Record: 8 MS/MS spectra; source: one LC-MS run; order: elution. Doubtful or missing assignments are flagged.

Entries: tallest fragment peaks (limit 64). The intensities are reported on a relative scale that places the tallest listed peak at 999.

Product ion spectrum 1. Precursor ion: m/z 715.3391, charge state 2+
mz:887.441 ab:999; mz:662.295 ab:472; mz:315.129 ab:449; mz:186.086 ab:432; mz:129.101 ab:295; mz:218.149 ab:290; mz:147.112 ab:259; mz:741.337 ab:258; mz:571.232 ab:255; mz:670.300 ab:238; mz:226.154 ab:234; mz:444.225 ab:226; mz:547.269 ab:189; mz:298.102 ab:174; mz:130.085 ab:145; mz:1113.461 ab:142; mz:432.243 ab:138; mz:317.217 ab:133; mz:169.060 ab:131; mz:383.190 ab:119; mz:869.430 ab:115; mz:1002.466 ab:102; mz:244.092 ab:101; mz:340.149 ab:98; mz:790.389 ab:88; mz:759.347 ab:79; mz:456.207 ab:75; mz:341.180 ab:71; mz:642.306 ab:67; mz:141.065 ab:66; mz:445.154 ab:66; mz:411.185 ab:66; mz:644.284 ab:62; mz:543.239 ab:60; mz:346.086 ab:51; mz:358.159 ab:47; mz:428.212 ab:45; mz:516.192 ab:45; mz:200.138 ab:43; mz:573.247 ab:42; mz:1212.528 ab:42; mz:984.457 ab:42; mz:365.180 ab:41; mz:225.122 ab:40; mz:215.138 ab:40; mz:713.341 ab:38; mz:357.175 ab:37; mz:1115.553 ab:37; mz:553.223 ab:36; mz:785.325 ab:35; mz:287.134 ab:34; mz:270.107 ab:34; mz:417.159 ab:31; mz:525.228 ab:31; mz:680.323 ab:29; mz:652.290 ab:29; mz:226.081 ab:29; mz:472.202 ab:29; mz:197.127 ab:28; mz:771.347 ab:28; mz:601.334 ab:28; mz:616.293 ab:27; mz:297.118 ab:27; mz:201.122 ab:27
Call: ANELDPKN[+0.9840]DDVAK
Confidence: very strong, 99%
Precursor mass error: -6.7 ppm; Explained intensity: 85%; Backbone bonds with an ion: 11 of 12; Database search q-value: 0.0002; From protein: Tetratricopeptide TPR_2 repeat protein (Fjoh_2585, A5FGQ1); Location: 388-400
Annotated peaks: 887.441 = y8, 662.295 = y6, 315.129 = b3, 186.086 = b2, 129.101 = y1-H2O, 218.149 = y2, 147.112 = y1, 571.232 = PKN[+0.9840]DD internal, 670.300 = PKN[+0.9840]DDV internal, 226.154 = PK internal, 444.225 = y8(2+), 547.269 = y5, 298.102 = b3-NH3, 130.085 = y1-NH3, 1113.461 = b10, 432.243 = y4, 317.217 = y3, 169.060 = b2-NH3, 869.430 = y8-H2O, 1002.466 = y9, 244.092 = NE internal, 340.149 = ELD-H2O internal, 790.389 = y7, 456.207 = DPKN[+0.9840] internal, 341.180 = DPK internal, 445.154 = N[+0.9840]DDV internal, 411.185 = b4-NH3, 644.284 = y6-H2O, 543.239 = b5, 346.086 = N[+0.9840]DD internal, 358.159 = ELD internal, 428.212 = b4, 200.138 = y2-H2O, 1212.528 = b11, 984.457 = y9-H2O, 357.175 = NEL internal, 1115.553 = y10, 287.134 = a3, 525.228 = b5-H2O, 226.081 = NE-H2O internal, 472.202 = NELD internal, 297.118 = b3-H2O, 201.122 = y2-NH3

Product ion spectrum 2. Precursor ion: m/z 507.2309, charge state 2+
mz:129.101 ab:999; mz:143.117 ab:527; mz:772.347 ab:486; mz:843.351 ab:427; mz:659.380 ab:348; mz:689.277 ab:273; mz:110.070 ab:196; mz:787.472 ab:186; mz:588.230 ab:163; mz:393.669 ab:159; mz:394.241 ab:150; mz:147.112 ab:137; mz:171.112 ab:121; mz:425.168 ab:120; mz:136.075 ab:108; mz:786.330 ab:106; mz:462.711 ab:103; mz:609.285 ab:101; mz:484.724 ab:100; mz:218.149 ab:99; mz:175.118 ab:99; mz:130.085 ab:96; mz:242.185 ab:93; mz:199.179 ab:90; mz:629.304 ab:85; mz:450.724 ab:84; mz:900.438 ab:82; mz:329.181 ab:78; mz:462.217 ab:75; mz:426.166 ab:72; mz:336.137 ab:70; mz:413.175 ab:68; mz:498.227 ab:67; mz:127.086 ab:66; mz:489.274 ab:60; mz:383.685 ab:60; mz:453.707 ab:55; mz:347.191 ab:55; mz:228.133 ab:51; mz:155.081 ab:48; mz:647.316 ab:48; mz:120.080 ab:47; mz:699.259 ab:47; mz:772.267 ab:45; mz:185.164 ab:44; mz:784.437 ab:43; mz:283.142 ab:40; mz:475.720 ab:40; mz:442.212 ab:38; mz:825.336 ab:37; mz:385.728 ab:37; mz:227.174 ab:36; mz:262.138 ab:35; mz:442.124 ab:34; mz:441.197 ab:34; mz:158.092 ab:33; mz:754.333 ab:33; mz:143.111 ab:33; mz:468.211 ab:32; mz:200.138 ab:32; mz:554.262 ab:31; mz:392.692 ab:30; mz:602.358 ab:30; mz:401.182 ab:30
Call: GIGPTYM[+31.9898]DK
Confidence: strong, 90%
Precursor mass error: -6.2 ppm; Explained intensity: 50%; Backbone bonds with an ion: 7 of 8; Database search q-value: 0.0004; From protein: Adenylosuccinate synthetase (purA, A5FHR3); Location: 132-140
Annotated peaks: 129.101 = y1-H2O, 143.117 = a2, 843.351 = y7, 689.277 = y5, 588.230 = y4, 393.669 = y6(2+), 147.112 = y1, 171.112 = b2, 425.168 = y3, 136.075 = imm(Y), 786.330 = y6, 130.085 = y1-NH3, 336.137 = y5-H2O(2+), 413.175 = y7-H2O(2+), 498.227 = precursor-H2O(2+), 228.133 = b3, 825.336 = y7-H2O, 262.138 = y2, 442.124 = YM[+31.9898]D internal, 200.138 = a3

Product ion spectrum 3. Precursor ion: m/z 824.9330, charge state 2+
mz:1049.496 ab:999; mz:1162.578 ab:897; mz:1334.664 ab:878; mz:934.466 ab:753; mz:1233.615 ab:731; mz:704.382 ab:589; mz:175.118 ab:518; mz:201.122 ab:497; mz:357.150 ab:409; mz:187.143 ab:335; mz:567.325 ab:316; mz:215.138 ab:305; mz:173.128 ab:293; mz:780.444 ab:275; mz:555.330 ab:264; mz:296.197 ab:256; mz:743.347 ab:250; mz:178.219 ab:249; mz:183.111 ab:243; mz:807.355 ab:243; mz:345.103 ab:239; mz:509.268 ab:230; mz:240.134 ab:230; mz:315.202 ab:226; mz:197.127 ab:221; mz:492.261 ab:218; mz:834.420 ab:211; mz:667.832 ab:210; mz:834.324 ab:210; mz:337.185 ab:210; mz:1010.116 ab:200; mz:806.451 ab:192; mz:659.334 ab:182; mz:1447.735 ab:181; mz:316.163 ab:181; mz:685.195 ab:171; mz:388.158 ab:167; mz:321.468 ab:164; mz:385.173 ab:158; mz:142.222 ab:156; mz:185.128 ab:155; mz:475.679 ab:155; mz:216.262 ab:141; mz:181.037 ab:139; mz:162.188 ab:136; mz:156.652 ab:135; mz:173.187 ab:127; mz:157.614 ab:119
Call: VTITALDTEHYTKR via the M+1 peak
Confidence: very strong, 99%
Explained intensity: 58%; Backbone bonds with an ion: 9 of 13; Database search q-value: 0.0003; From protein: NLP/P60 protein (Fjoh_4966, A5FA04); Location: 146-159
Annotated peaks: 1049.496 = y8, 1162.578 = y9, 1334.664 = y11, 934.466 = y7, 1233.615 = y10, 704.382 = y5, 175.118 = y1, 201.122 = b2, 187.143 = TI-CO internal, 567.325 = y4, 215.138 = TI internal, 173.128 = a2, 296.197 = b3-H2O, 183.111 = b2-H2O, 197.127 = TI-H2O internal, 667.832 = y11(2+), 1447.735 = y12, 185.128 = AL internal

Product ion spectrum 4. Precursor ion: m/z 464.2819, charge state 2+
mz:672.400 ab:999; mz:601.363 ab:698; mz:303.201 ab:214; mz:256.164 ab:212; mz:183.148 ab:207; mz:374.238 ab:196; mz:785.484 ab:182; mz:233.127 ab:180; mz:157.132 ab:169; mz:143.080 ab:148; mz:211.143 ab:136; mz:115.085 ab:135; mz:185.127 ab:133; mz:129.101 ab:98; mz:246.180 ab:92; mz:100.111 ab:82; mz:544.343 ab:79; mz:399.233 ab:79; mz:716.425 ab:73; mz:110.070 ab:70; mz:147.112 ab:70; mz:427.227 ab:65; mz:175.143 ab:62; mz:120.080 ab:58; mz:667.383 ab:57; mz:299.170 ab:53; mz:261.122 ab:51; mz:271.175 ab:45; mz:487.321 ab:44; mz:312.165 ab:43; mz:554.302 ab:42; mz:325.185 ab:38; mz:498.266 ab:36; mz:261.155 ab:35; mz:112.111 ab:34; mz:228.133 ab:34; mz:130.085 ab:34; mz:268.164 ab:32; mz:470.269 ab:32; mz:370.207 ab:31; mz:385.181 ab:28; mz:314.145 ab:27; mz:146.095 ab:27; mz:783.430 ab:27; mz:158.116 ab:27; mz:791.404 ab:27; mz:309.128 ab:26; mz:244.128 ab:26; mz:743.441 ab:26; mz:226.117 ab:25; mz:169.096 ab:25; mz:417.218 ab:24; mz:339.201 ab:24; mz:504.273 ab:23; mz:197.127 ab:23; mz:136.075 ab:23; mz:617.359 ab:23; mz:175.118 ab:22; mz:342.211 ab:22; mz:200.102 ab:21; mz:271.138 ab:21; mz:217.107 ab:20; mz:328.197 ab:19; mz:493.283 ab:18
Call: no peptide assigned

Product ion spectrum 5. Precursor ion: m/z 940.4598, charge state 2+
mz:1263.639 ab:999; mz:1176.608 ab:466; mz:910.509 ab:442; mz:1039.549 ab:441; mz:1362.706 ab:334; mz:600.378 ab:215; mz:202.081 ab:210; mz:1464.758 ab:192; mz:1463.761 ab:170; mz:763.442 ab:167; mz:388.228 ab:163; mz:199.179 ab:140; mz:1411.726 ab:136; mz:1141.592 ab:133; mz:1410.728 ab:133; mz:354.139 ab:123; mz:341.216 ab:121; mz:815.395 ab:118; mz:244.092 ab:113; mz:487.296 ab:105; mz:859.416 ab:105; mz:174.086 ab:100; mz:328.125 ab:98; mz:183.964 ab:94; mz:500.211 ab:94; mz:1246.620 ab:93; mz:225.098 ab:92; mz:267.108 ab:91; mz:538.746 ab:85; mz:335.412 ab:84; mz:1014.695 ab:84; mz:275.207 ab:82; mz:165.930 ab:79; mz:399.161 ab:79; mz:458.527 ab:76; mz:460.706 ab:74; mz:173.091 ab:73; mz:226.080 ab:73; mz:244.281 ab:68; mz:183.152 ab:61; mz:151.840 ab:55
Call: NSGSATVSHEFYLVNAR[+28.0313]
Confidence: strong, 85%
Precursor mass error: -9.2 ppm; Explained intensity: 71%; Backbone bonds with an ion: 11 of 16; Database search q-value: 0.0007; From protein: RNA helicase (Fjoh_2402, A5FH88); Location: 211-227
Annotated peaks: 1263.639 = y10, 1176.608 = y9, 910.509 = y7, 1039.549 = y8, 1362.706 = y11, 600.378 = y5, 202.081 = b2, 1464.758 = y12 isotope, 1463.761 = y12, 763.442 = y6, 388.228 = y3, 354.139 = SHE internal, 487.296 = y4, 174.086 = a2, 328.125 = b4-H2O, 500.211 = b6-H2O, 1246.620 = y10-NH3, 225.098 = SH internal, 267.108 = HE internal, 399.161 = b5-H2O, 173.091 = AT internal

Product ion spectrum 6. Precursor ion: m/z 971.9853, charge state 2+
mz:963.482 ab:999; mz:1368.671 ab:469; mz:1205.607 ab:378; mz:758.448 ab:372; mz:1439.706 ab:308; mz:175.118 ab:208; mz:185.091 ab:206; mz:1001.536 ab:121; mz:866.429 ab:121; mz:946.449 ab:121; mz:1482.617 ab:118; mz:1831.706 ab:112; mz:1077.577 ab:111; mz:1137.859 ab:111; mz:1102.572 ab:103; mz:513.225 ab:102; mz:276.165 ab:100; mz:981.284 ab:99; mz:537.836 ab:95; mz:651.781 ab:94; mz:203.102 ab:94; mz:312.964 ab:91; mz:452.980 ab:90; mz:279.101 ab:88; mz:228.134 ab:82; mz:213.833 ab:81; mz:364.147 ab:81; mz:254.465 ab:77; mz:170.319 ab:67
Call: no confident match

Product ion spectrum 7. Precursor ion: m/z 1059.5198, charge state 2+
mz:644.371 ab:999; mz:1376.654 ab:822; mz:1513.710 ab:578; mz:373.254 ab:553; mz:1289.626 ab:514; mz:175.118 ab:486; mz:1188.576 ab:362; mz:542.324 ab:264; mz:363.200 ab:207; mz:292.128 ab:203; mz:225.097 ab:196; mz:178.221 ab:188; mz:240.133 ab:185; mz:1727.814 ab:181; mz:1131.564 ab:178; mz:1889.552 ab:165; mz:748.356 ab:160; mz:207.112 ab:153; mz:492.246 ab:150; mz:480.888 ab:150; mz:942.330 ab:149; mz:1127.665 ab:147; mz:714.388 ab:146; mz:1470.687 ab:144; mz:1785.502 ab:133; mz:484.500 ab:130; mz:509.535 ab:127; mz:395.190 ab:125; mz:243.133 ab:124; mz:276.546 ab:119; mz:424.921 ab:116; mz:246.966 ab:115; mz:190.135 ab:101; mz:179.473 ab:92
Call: SFGVTIHSTGGE[+14.0157]TADVGDVVR
Confidence: moderate, 80%
Other possibilities: SFGVTIHSTGGETAD[+14.0157]VGDVVR (very weak, 5%)
The peaks do not settle the modification site.
From protein: Phosphoribosylformylglycinamidine cyclo-ligase (Fjoh_2353, A5FHD4); Location: 138-158
Annotated peaks for the first candidate: 644.371 = y6, 1376.654 = y14, 1513.710 = y15, 373.254 = y3, 1289.626 = y13, 175.118 = y1, 1188.576 = y12, 292.128 = b3, 225.097 = HS internal, 1131.564 = y11, 748.356 = y15-H2O(2+), 207.112 = a2, 492.246 = b5

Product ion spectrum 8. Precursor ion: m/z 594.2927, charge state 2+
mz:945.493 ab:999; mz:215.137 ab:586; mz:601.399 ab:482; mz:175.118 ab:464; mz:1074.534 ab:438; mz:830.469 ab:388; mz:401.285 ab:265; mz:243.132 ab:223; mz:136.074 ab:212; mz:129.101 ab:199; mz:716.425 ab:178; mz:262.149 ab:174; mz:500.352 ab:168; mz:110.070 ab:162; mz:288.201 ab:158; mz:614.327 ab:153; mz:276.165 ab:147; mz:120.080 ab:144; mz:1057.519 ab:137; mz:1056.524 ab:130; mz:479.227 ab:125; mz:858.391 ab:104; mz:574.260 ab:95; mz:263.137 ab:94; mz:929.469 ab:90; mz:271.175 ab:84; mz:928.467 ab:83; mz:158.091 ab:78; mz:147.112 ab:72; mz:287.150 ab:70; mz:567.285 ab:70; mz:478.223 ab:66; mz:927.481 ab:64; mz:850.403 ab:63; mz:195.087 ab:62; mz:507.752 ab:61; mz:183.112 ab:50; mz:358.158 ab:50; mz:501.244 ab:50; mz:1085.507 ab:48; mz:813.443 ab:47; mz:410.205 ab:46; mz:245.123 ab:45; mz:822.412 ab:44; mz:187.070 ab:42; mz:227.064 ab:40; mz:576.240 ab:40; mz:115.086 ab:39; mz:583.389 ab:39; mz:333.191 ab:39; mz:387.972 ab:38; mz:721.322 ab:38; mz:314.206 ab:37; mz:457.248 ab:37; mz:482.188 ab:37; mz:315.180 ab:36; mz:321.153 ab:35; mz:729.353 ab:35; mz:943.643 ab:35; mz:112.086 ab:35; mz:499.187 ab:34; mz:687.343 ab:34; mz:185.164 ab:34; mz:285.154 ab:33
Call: [+26.0157]-FREDLYYR
Confidence: moderate, 80%
Annotated peaks: 175.118 = y1, 136.074 = imm(Y), 614.327 = y4, 120.080 = imm(F), 858.391 = y6, 574.260 = b4, 158.091 = y1-NH3, 850.403 = b6, 507.752 = y7(2+), 501.244 = y3, 822.412 = a6, 321.153 = y2-NH3, 729.353 = y5, 112.086 = imm(R-NH3), 687.343 = b5

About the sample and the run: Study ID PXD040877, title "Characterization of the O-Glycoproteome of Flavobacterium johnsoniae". The sample is from Flavobacterium johnsoniae UW101. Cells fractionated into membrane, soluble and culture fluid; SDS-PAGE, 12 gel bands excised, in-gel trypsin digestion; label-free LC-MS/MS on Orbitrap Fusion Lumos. The digest was prepared with trypsin. The spectra were recorded on Orbitrap Fusion Lumos.